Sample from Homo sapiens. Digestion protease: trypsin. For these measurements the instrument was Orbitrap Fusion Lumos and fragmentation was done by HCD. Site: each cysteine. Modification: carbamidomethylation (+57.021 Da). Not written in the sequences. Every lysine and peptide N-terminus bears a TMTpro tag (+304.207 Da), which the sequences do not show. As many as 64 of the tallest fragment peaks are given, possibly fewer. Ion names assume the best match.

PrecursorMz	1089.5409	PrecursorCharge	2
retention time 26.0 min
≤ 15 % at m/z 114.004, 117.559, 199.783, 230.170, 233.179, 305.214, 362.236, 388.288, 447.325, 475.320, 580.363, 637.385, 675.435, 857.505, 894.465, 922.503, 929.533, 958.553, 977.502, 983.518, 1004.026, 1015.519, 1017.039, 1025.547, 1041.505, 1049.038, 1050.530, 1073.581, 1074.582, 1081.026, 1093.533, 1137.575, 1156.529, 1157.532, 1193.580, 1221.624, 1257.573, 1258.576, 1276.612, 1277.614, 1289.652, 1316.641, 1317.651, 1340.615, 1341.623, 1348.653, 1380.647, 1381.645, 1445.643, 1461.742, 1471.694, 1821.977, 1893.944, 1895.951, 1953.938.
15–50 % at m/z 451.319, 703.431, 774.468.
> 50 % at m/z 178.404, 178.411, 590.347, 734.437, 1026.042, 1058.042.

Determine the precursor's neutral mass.
That works out to 2177.067 Da: (m/z − 1.00728) × 2.

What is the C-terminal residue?
The residue is lysine (K).

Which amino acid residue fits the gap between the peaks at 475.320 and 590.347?
A gap of 115.027 fits aspartate (D), residue mass 115.027.

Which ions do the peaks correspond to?
- y_1, 451.319
- y_2, 580.363
- y_3, 637.385
- y_4, 734.437
- y_5, 894.465
- y_6, 1041.505
- y_7, 1156.529
- y_8, 1257.573
- b_1, 362.236
- b_2, 475.320
- b_3, 590.347
- b_4, 703.431
- b_5, 774.468
- b_8, 1137.575
- y_6-CH4SO, 977.502
- y_8-CH4SO, 1193.580
- y_9-CH4SO, 1340.615
- b_6-CH4SO, 857.505
- b_7-CH4SO, 958.553
- b_8-CH4SO, 1073.581
- b_10-CH4SO, 1380.647
- a_2, 447.325
- a_4, 675.435
- parent-NH3^2, 1081.026
- whole tag, 305.214
- y_9-CH4SO isotope, 1341.623
- b_10-CH4SO isotope, 1381.645

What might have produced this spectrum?
- GLDIAM[+15.9949]TDM[+15.9949]CPGEK - 0.99

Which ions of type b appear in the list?
b1, b2, b3, b4, b5 and b8.

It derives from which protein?
Peptidyl-prolyl cis-trans isomerase FKBP7 (FKBP7, Q9Y680), residues 95 to 108.

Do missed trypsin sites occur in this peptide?
Count: 0.

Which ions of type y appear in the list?
y1, y2, y3, y4, y5, y6, y7 and y8.